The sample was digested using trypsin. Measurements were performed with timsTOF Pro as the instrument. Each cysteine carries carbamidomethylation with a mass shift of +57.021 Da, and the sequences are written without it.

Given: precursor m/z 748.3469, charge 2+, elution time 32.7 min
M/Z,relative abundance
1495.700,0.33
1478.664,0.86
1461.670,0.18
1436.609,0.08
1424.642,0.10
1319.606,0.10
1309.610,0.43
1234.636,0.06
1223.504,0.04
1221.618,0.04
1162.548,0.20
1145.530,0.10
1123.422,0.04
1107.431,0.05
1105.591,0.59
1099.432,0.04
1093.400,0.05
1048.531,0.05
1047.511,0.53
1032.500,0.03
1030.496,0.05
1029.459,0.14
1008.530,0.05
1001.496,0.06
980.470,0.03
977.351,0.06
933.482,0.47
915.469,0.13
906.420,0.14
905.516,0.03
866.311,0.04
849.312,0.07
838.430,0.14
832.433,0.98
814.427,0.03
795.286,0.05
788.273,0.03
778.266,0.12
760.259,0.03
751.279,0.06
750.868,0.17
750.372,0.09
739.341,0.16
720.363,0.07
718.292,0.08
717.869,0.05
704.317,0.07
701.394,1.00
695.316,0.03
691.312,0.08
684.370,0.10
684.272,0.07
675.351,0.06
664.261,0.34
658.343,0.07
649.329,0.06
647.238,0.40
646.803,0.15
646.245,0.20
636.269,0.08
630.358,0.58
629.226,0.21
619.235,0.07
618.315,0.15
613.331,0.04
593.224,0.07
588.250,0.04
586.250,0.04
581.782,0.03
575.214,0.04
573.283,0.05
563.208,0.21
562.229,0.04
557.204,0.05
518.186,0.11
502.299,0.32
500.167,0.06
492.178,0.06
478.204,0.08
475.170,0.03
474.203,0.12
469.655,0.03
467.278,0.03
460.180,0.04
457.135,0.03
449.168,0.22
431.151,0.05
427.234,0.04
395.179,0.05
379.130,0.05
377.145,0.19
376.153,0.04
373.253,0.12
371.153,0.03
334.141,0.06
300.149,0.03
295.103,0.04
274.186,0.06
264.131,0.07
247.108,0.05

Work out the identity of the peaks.
y6 (701.39), y7 (832.43), y5 (630.36), y9 (1047.51), y8 (933.48), y11 (1309.61), b6-NH3 (647.24), b6 (664.26), y4 (502.30), b4 (449.17), b5 (563.21), b6-H2O (646.25), y10 (1162.55), int FDN (377.15), prec-H2O++ (739.34), y11-NH3++ (646.80), y8-H2O (915.47), b7-NH3 (778.27), y3 (373.25), y10-NH3 (1145.53), y12 (1424.64), y6-NH3 (684.37), y12-NH3++ (704.32), b8-NH3 (849.31), y2 (274.19), b3 (334.14), b9-NH3 (977.35), b7 (795.29), y9-NH3 (1030.50), b4-H2O (431.15), b10 (1123.42), y5-NH3 (613.33), y7-H2O (814.43), y10++ (581.78)

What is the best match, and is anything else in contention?
ADFDNTMAQEVVR, 0.99

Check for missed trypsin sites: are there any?
Zero missed sites.

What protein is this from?
Pyridine nucleotide-disulfide oxidoreductase (BKM63_06540, A0A1J7BV09), residues 106 to 118; number of other genes with the same peptide: 1.

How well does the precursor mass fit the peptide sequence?
The calculated m/z equals 748.3459; accordingly, the error equals +1.3 ppm.

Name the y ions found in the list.
y2, y3, y4, y5, y6, y7, y8, y9, y10, y11 and y12.